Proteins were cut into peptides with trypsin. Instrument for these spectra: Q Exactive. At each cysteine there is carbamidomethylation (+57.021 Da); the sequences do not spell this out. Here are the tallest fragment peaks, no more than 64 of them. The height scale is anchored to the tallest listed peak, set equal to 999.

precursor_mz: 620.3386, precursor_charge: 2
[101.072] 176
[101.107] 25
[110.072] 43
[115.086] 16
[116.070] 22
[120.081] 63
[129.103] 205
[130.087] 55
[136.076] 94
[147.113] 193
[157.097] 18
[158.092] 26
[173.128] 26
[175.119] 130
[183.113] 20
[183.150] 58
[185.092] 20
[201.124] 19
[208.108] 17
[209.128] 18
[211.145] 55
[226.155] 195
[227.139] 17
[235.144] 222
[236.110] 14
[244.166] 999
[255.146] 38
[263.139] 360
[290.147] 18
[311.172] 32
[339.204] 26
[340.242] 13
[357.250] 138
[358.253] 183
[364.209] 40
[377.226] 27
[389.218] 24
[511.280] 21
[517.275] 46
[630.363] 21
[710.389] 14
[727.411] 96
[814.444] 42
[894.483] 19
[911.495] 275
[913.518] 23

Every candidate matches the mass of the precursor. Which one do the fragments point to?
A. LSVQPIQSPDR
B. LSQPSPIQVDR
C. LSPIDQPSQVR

Option B, LSQPSPIQVDR. The number of matched b and y ions is 3 for A, 10 for B and 2 for C.

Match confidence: 0.99
Annotated peaks: 101.072 = Q immonium, 158.092 = y1-NH3, 173.128 = a2, 175.119 = y1, 183.113 = b2-H2O, 201.124 = b2, 290.147 = y2, 311.172 = b3-H2O, 339.204 = int. PIQ, 364.209 = y6++, 389.218 = y3, 511.280 = y9-H2O++, 517.275 = y4, 630.363 = y5, 710.389 = y6-NH3, 727.411 = y6, 814.444 = y7, 911.495 = y8